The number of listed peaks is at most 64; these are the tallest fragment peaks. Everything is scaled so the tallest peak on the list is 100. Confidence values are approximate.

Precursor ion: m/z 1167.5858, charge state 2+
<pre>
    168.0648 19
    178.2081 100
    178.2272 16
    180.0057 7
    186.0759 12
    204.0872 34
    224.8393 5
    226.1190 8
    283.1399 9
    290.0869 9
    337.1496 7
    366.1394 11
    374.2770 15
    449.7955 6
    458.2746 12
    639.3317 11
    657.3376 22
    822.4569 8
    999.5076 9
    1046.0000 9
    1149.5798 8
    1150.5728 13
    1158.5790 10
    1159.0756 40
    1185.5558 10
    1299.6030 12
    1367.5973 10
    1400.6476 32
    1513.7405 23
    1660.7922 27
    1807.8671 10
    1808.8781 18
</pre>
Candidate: QVGNKFFLTNGEMMTFDKVK
Certainty: 0.90
Chemical formula: C105H164N26O30S2
Explained intensity: 42%
Backbone bonds with an ion: 8 of 19
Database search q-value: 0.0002
Matched peaks: y3 at 374.2770, b6-17 at 657.3376, y8 at 999.5076, p-18^2 at 1158.5790, p-17^2 at 1159.0756, y10 at 1185.5558, y11 at 1299.6030, y12 at 1400.6476, y13 at 1513.7405, y14 at 1660.7922, y15 at 1807.8671, y15 M+1 at 1808.8781

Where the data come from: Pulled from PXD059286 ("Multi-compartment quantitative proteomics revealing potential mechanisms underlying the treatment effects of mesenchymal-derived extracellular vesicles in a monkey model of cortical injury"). The sample originates from Macaca mulatta. Sample details: material: depleted plasma; health: cortical injury of primary motor cortex; time: 14 days after injury (before second infusion). The digestion used trypsin. MS2 spectra: HCD, acquired on Orbitrap Fusion Lumos.